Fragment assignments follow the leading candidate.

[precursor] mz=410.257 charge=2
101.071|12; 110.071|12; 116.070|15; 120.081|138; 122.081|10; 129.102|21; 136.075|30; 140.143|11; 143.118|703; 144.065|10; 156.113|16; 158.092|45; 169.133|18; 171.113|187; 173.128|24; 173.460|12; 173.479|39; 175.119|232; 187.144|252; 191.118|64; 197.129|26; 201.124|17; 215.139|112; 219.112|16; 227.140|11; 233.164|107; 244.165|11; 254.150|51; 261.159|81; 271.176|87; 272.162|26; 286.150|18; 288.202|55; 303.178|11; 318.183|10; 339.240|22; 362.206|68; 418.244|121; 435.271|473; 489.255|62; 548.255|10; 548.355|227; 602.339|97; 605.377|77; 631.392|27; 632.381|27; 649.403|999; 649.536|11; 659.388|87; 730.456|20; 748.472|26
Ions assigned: {"y1 +R": 175.119, "y2 +I": 288.202, "y3 +F": 435.271, "y4 +I": 548.355, "y5 +T": 649.403, "y6 +V": 748.472, "b2 +AV": 171.113, "b3 +T": 272.162, "y1-NH3": 158.092, "y2-NH3": 271.176, "y3-NH3": 418.244, "y5-H2O": 631.392, "y5-NH3": 632.381, "y6-H2O": 730.456, "b3-H2O": 254.150, "a2": 143.118, "a3": 244.165, "internal VT-CO": 173.128, "internal TI-CO": 187.144, "internal TI-H2O": 197.129, "internal VT": 201.124, "internal TI": 215.139, "internal IF-CO": 233.164, "internal IF": 261.159, "internal TIF": 362.206, "immonium F": 120.081}
First choice: AVTIFIR
Match confidence: 0.99
PTMs: none | Monoisotopic mass: 818.5014 Da | Explained intensity: 86% | Backbone bonds with an ion: 6 of 6 | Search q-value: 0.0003 | Protein's organism: Mus musculus | Neutral mass: 818.499 Da | Residues the ladder does not order: none

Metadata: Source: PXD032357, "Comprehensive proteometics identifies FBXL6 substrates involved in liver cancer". Biological source: Mus musculus. The sample: material: liver tissue; health: tumour-adjacent tissue. The digestion used trypsin. Instrument = Orbitrap Fusion; fragmentation = HCD.